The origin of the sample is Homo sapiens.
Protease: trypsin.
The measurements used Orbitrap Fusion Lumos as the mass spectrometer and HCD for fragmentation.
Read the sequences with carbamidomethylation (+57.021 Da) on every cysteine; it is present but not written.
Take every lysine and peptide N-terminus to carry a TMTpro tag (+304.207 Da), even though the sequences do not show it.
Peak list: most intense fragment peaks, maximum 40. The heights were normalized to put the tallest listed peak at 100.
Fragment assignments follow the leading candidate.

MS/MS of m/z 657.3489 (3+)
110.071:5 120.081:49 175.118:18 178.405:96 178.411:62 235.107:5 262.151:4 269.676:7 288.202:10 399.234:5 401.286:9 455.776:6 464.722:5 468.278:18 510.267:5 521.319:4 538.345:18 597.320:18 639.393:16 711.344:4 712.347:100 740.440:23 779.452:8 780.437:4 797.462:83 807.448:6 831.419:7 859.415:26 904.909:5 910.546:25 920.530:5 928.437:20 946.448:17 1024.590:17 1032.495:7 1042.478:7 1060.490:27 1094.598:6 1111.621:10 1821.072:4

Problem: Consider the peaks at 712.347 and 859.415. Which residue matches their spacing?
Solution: Spacing 147.068 -> phenylalanine (F), residue mass 147.068.

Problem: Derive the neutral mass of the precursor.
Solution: The value is 1969.025 Da, the product of (m/z − 1.00728) and 3.

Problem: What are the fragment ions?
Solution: imm H 110.071, imm F 120.081, y1 175.118, int(FS) 235.107, y4++ 269.676, y2 288.202, y7++ 399.234, y3 401.286, y8++ 455.776, b1 468.278, y4-NH3 521.319, y4 538.345, b2 597.320, y5 639.393, b3 712.347, y6 740.440, y7-H2O 779.452, y7-NH3 780.437, y7 797.462, a4 831.419, b4 859.415, y8 910.546, b5-H2O 928.437, b5 946.448, y9 1024.590, a6 1032.495, b6-H2O 1042.478, b6 1060.490, y10-NH3 1094.598, y10 1111.621

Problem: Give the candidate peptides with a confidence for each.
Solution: YEDFSNLGTTHLLR (prob. 99%)

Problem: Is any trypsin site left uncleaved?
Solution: No site was missed.

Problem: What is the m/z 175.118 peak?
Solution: mz=175.118; ion=y1; description=the last residue (R), charge 1+

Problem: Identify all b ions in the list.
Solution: b1, b2, b3, b4, b5 and b6.

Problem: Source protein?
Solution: Cytochrome b-c1 complex subunit 2, mitochondrial (UQCRC2, P22695), residues 71 to 84.